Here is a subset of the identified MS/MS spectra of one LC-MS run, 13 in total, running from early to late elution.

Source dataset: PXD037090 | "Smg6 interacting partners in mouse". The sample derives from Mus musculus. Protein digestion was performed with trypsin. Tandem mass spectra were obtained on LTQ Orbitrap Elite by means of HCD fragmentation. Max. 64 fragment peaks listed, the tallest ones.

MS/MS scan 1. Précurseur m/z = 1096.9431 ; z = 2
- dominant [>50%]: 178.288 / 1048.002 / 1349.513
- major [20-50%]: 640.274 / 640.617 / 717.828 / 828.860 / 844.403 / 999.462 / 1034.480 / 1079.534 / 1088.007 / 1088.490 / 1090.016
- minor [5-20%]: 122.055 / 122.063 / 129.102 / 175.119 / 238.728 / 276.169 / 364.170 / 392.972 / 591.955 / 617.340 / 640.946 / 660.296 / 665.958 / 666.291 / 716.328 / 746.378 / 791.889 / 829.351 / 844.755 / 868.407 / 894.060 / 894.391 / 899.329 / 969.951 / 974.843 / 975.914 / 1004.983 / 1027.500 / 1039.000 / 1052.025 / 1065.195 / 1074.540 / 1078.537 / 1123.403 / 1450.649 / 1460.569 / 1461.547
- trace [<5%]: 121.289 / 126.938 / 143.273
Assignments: y3+ +C[+57.0215]GK (364.17); y7+ (899.33); y9+ +SH (1123.40); y11+ +PE (1349.51); b8+ (716.33); b9+ +Q (844.40); y1-H2O+ (129.10); y12-NH3+ (1460.57); y15-H2O++ (894.39)
Potential peptides:
- GADSGSQLQPESHC[+57.0215]C[+57.0215]SQC[+57.0215]GK | 90%
Mass error: +1.6 ppm; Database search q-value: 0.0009

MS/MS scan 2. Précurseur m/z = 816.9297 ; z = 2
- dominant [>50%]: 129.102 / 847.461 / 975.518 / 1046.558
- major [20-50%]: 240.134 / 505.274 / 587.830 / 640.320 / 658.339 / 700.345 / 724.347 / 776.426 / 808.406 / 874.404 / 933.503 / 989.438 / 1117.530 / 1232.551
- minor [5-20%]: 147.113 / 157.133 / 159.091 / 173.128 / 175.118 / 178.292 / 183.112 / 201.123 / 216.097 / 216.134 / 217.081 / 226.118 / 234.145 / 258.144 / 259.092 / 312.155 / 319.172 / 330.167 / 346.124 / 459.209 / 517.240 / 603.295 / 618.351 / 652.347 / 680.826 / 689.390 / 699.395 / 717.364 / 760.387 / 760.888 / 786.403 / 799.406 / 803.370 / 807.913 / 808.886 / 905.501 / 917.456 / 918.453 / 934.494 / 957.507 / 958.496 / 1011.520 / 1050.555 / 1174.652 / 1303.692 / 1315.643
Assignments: y1+ +R (175.12); y3+ +GS (319.17); y5+ +SV (505.27); y6+ +I (618.35); y7+ +A (689.39); y8+ +S (776.43); y9+ +A (847.46); y10+ +Q (975.52); y11+ +A (1046.56); y12+ +K (1174.65); y12++ (587.83); y13+ +E (1303.69); y13++ (652.35); y15++ +SE (760.39); b2+ +LS (201.12); b3+ +E (330.17); b4+ +E (459.21); b6+ +KA (658.34); b7+ +Q (786.40); y10-H2O+ (957.51); y10-NH3+ (958.50); b2-H2O+ (183.11); b3-H2O+ (312.16); a2+ (173.13); int(SE) (217.08); int(EK-H2O) (240.13); int(EK) (258.14); int(EE) (259.09); int(SEE) (346.12); y15++ isotope (760.89)
Potential peptides:
- LSEEKAQASAISVGSR | 99%
Mass error: -1.8 ppm; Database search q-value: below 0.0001

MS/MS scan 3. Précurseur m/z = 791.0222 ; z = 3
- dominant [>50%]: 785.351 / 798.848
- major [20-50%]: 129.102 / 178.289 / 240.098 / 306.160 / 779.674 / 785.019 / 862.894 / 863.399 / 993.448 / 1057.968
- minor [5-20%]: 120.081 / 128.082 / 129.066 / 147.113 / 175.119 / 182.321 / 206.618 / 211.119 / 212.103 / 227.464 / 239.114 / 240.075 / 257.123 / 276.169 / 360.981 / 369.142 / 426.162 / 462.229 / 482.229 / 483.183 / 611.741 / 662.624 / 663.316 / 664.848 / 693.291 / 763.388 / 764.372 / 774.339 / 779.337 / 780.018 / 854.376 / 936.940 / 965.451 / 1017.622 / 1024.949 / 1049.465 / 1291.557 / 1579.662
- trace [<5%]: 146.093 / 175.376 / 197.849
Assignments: y1+ +R (175.12); y2+ +M (306.16); y10++ (693.29); y12++ +PN (798.85); y13++ +K (862.89); y16++ +GGF (993.45); y17++ +E (1057.97); b2+ +QQ (257.12); y12-NH3+ (1579.66); y13-NH3++ (854.38); y17-NH3++ (1049.47); b2-H2O+ (239.11); b2-NH3+ (240.10); b3-NH3+ (369.14); b4-NH3+ (426.16); b5-NH3+ (483.18); b17-NH3++ (1024.95); precursor-H2O+++ (785.02); precursor-NH3+++ (785.35); int(PN) (212.10); int(FK) (276.17); immonium F (120.08); y13++ isotope (863.40)
Potential peptides:
- QQEGGFKPNYMENREQEMR | 90%
Mass error: -1.4 ppm; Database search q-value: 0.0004

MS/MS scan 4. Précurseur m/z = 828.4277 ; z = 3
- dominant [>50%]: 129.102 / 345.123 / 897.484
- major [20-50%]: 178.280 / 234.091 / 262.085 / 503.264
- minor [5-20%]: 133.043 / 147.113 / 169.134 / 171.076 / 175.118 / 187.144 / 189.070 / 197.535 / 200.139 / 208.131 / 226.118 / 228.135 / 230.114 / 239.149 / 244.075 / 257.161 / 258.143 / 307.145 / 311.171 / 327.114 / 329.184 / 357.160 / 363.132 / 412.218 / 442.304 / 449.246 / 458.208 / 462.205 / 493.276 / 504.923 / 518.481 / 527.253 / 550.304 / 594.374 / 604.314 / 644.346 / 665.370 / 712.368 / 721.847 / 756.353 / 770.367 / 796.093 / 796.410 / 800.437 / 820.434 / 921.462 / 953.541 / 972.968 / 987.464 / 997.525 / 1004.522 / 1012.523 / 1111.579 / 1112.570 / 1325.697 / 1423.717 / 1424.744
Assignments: y1+ +K (147.11); y4+ +PMQ (503.26); y5+ +T (604.31); y7+ +PV (800.44); y8+ +P (897.48); y8++ (449.25); y9+ +D (1012.52); y13+ (1423.72); y13++ (712.37); y18++ (1004.52); y20++ +TI (1111.58); b2+ +C[+57.0215]T (262.09); b3+ +T (363.13); y1-H2O+ (129.10); y2-H2O+ (257.16); y2-NH3+ (258.14); b2-H2O+ (244.08); b3-H2O+ (345.12); b4-H2O+ (458.21); a1+ (133.04); a2+ (234.09); int(AK) (200.14); int(IN) (228.14); int(TQ) (230.11); int(TIN-H2O) (311.17); int(TIN) (329.18); int(PMQ) (357.16); int(KPDA) (412.22)
Potential peptides:
- C[+57.0215]TTINLTQKPDAKDPPVTPMQK | 90%
Mass error: +2.1 ppm; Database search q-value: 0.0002

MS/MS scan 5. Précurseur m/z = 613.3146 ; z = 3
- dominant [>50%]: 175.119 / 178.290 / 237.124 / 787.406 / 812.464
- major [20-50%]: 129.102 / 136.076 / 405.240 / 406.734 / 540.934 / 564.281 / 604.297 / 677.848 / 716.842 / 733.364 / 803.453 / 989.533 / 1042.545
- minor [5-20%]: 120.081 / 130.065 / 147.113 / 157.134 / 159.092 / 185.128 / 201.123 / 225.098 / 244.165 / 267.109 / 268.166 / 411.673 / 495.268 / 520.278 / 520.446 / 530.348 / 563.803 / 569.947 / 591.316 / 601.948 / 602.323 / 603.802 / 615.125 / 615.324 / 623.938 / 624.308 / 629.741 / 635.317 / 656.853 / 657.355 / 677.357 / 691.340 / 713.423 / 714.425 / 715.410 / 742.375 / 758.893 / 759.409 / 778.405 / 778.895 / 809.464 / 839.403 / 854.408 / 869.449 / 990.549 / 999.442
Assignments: y1+ +R (175.12); y6+ (809.46); y6++ (405.24); y11++ (656.85); y13++ +GF (758.89); y14++ +G (787.41); y14-H2O++ (778.41); y14-NH3++ (778.90); a2+ (237.12); immonium F (120.08); immonium Y (136.08); y11++ isotope (657.36)
Potential peptides:
- TYGGFSTISDHEVIRR | 90%
Mass error: +5.5 ppm; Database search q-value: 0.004

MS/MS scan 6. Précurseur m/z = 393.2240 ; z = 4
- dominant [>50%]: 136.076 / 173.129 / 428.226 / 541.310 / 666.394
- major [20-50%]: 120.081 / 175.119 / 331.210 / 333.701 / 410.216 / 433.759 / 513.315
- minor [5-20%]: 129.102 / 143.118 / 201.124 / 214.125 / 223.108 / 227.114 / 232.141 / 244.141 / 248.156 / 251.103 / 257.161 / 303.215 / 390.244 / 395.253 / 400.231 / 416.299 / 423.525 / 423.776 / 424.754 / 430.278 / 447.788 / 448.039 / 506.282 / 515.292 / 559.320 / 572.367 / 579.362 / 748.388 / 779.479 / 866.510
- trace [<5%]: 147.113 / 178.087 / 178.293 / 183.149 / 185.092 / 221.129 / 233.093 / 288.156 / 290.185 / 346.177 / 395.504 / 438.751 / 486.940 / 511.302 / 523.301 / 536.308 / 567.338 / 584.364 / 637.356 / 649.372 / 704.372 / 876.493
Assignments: y1+ +R (175.12); y2+ +K (303.22); y3+ +I (416.30); y4+ +Y (579.36); y4++ (290.19); y5+ +S (666.39); y5++ (333.70); y6+ +L (779.48); y6++ (390.24); y7+ +S (866.51); y7++ (433.76); y8++ +Y (515.29); b2+ +SR (244.14); b4+ +PS (428.23); b5+ +L (541.31); b6+ +Y (704.37); y5-NH3+ (649.37); y7-H2O++ (424.75); y8-H2O++ (506.28); b2-NH3+ (227.11); b4-H2O+ (410.22); b5-H2O+ (523.30); a4+ (400.23); a5+ (513.32); int(SL-CO) (173.13); int(PS) (185.09); int(SL) (201.12); int(YS-CO) (223.11); int(YS-H2O) (233.09); int(YS) (251.10); int(SLS) (288.16); immonium Y (136.08)
Potential peptides:
- SRPSLYSLSYIKR | 99%
Mass error: -0.4 ppm; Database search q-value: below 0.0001

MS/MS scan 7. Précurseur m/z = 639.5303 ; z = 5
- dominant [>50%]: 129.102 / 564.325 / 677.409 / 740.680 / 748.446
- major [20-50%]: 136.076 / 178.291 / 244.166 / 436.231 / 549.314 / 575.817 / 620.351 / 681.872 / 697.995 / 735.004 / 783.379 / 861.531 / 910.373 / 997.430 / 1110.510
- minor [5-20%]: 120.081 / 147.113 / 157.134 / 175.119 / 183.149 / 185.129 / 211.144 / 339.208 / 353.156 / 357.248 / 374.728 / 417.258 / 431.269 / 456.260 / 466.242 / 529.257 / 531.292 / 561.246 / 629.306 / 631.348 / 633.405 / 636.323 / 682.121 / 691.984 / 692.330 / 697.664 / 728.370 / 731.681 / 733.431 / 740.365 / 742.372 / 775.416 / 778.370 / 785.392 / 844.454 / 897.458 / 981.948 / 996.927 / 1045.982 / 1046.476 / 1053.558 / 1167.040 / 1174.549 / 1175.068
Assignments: y1+ +K (147.11); y3+ +NR (417.26); y4+ +F (564.33); y5+ +I (677.41); y5++ (339.21); y6+ +A (748.45); y6++ (374.73); y7+ +L (861.53); y7++ (431.27); y13++ (775.42); y20+++ (785.39); b8++ (456.26); b18++ (1045.98); b18+++ (697.66); b19++ +E (1110.51); b19+++ (740.68); b20+++ +L (778.37); y1-H2O+ (129.10); b2-NH3+ (211.14); int(IA-CO) (157.13); int(IA) (185.13); immonium F (120.08); immonium Y (136.08); b18+++ isotope (698.00); b18++ isotope (1046.48)
Potential peptides:
- KVIAQYHAVMNDHHTSEEELLAIFNRK | 90%
Mass error: +0.4 ppm; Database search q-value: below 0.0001

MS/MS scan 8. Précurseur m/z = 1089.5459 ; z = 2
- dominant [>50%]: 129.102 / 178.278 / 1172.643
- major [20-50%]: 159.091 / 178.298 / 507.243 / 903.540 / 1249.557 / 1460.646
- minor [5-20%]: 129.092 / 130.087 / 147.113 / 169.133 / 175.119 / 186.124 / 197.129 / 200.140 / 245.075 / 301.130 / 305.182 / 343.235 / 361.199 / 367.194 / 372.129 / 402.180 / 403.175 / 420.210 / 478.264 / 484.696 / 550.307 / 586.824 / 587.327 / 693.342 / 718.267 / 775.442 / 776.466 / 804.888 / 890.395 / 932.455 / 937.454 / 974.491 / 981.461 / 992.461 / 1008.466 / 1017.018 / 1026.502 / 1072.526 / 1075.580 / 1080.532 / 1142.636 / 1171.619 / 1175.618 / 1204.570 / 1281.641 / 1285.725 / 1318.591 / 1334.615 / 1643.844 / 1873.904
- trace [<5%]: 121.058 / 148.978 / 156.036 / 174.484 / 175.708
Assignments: y1+ +K (147.11); y3+ +SA (305.18); y4+ +D (420.21); y5+ +S (507.24); y7+ +SV (693.34); y9+ +WE (1008.47); y11+ +PV (1204.57); y16++ (932.46); b2+ +KG (186.12); b8+ (974.49); b16+ (1873.90); b16++ (937.45); y1-H2O+ (129.10); y1-NH3+ (130.09); y2-H2O+ (200.14); y4-NH3+ (403.18); precursor-H2O++ (1080.53); immonium W (159.09)
Potential peptides:
- KGELRFENPVWESVSDSAK | 99%
Mass error: +0.9 ppm; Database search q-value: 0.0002

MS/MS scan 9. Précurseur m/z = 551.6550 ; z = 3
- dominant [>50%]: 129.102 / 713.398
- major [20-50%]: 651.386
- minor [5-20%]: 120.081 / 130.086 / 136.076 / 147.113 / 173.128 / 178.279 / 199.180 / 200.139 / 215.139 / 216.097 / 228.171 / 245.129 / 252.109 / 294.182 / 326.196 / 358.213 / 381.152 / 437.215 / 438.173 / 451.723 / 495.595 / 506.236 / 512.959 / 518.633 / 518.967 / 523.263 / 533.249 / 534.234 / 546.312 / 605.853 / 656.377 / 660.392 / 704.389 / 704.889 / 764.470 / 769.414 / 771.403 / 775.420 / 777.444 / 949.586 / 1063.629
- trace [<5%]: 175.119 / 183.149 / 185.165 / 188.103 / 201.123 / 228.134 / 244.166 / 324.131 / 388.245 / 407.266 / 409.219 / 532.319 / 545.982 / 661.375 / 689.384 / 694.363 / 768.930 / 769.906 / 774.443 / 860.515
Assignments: y1+ +K (147.11); y2+ +F (294.18); y3+ +L (407.27); y5+ +PF (651.39); y5++ (326.20); y6+ +L (764.47); y8+ +GK (949.59); y9+ +N (1063.63); y9++ (532.32); y10++ +F (605.85); y11++ +T (656.38); y12++ +N (713.40); y13++ +K (777.44); y13+++ (518.63); b2+ +VK (228.17); y1-H2O+ (129.10); y1-NH3+ (130.09); y12-H2O++ (704.39); y12-NH3++ (704.89); y13-NH3++ (768.93); precursor-NH3+++ (545.98); int(LPF) (358.21); immonium F (120.08); y13+++ isotope (518.97); precursor-NH3+++ isotope (546.31)
Potential peptides:
- VKNTFNGKLPFLFK | 99%
Mass error: -1.1 ppm; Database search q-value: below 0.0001

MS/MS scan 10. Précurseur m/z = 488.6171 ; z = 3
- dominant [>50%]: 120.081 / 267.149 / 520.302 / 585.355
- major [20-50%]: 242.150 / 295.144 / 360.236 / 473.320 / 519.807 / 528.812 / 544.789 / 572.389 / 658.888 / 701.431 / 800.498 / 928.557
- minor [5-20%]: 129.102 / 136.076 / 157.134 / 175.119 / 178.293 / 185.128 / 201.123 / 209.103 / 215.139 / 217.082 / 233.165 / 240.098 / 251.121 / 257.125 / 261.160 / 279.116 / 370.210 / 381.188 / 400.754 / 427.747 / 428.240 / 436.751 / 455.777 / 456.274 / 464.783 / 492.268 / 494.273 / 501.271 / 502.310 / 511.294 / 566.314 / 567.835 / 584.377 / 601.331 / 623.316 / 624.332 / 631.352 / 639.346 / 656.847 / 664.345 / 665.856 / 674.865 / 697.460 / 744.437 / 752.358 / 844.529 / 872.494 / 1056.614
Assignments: y1+ +R (175.12); y3+ +GK (360.24); y4+ +L (473.32); y5+ +V (572.39); y6+ +E (701.43); y7+ +V (800.50); y7++ (400.75); y8+ +Q (928.56); y8++ (464.78); y9+ +Q (1056.61); y9++ (528.81); y10++ +I (585.36); y11++ +F (658.89); b2+ +FF (295.14); b5+ +IQQ (664.35); y8-H2O++ (455.78); y8-NH3++ (456.27); y9-H2O++ (519.81); y9-NH3++ (520.30); a2+ (267.15); int(FI-CO) (233.17); int(IQ) (242.15); int(QQ) (257.13); int(FI) (261.16); int(IQQ) (370.21); immonium F (120.08)
Potential peptides:
- FFIQQVEVLGKR | 99%
Mass error: -0.1 ppm; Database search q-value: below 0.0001

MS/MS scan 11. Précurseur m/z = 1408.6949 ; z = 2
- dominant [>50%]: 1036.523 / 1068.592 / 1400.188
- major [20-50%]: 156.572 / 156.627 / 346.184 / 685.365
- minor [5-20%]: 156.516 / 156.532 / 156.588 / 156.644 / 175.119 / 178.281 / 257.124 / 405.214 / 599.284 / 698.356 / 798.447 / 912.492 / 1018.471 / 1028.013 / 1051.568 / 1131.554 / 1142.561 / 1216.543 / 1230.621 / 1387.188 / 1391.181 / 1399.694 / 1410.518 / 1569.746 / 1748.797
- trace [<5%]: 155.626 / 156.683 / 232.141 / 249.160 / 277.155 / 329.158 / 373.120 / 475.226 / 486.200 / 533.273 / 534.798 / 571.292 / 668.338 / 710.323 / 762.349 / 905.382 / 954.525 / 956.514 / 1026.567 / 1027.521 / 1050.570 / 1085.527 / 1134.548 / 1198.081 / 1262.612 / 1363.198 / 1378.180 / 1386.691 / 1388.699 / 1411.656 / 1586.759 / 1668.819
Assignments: y1+ +R (175.12); y2+ +G (232.14); y3+ +N (346.18); y4+ +E (475.23); y6+ +PL (685.37); y7+ +L (798.45); y9+ +NR (1068.59); y14+ (1586.76); y17++ +LLV (956.51); y18++ +C[+57.0215] (1036.52); y20++ +PD (1142.56); b2+ +YL (277.16); b3+ +Q (405.21); b4+ +Q (533.27); b7+ +PDC[+57.0215] (905.38); b8+ +L (1018.47); b9+ +L (1131.55); b10+ +V (1230.62); b12+ +GT (1388.70); b15+ +NMD (1748.80); y3-NH3+ (329.16); y6-NH3+ (668.34); y9-NH3+ (1051.57); y14-NH3+ (1569.75); y15-NH3+ (1668.82); y18-H2O++ (1027.52); y18-NH3++ (1028.01); y19-NH3++ (1085.53); y21-NH3++ (1198.08); a2+ (249.16); precursor-H2O++ (1399.69); precursor-NH3++ (1400.19); int(QQ) (257.12); int(PDC[+57.0215]) (373.12); int(PDC[+57.0215]L) (486.20); int(PDC[+57.0215]LL) (599.28); int(PDC[+57.0215]LLV) (698.36)
Potential peptides:
- YLQQPDC[+57.0215]LLVGTNMDNRLPLENGR | 99%
Mass error: +0.3 ppm; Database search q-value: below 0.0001

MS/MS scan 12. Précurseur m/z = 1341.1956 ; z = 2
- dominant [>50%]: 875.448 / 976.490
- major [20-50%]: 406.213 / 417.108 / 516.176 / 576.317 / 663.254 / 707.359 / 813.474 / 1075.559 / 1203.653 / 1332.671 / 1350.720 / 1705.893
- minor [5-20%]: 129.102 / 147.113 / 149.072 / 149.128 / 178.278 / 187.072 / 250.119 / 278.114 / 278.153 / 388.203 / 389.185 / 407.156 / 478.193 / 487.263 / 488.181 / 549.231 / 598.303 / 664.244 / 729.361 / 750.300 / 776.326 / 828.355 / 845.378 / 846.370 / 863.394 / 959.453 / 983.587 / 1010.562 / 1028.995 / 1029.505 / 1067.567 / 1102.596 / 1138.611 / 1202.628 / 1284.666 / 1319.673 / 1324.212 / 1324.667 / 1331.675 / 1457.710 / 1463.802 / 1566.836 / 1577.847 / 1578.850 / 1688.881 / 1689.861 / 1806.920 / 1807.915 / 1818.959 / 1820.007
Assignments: y1+ +K (147.11); y2+ +M (278.15); y3+ +Q (406.21); y5+ +GI (576.32); y6+ +M (707.36); y8+ +PA (875.45); y10+ +VT (1075.56); y11+ +K (1203.65); y12+ +F (1350.72); y13+ +L (1463.80); y14+ +N (1577.85); y20++ (1102.60); b2+ +NY (278.11); b3+ +E (407.16); b4+ +A (478.19); b5+ +A (549.23); b7+ +NS (750.30); b8+ +L (863.39); b9+ +I (976.49); b12+ +QNL (1331.68); b15+ +FKV (1705.89); b16+ +T (1806.92); b21++ (1138.61); b22++ +Q (1202.63); y1-H2O+ (129.10); y3-H2O+ (388.20); y3-NH3+ (389.19); b8-H2O+ (845.38); b8-NH3+ (846.37); b9-NH3+ (959.45); b15-NH3+ (1688.88); a2+ (250.12); precursor-NH3++ (1332.67); int(PAMGIQ) (598.30); y14+ isotope (1578.85); b16+ isotope (1807.92)
Potential peptides:
- NYEAANSLIQNLFKVTPAMGIQMK | 99%
Mass error: +1.9 ppm; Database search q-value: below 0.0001

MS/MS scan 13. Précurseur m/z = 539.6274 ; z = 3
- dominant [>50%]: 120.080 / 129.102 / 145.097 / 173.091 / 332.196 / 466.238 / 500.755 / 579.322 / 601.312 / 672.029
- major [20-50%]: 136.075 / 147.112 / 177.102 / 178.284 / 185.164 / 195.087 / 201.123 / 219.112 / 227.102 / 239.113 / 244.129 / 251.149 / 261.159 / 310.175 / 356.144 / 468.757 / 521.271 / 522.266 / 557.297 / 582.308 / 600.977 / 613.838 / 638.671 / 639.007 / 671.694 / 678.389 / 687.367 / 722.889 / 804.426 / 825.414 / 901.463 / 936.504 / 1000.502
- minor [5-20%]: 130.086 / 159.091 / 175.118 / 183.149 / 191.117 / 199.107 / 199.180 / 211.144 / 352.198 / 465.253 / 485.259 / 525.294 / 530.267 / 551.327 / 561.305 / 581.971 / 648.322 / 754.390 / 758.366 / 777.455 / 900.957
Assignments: y1+ +R (175.12); y8+ (1000.50); y8++ (500.76); y9++ +L (557.30); y10++ +L (613.84); y11++ +F (687.37); y12++ +A (722.89); b2+ +TA (173.09); b3+ +A (244.13); y8-CH4SO+ (936.50); y8-CH4SO++ (468.76); y9-CH4SO++ (525.29); a2+ (145.10); int(AFL) (332.20); immonium F (120.08)
Potential peptides:
- TAAFLLPILAHM[+15.9949]M[+15.9949]R | 90%
Mass error: +1.6 ppm; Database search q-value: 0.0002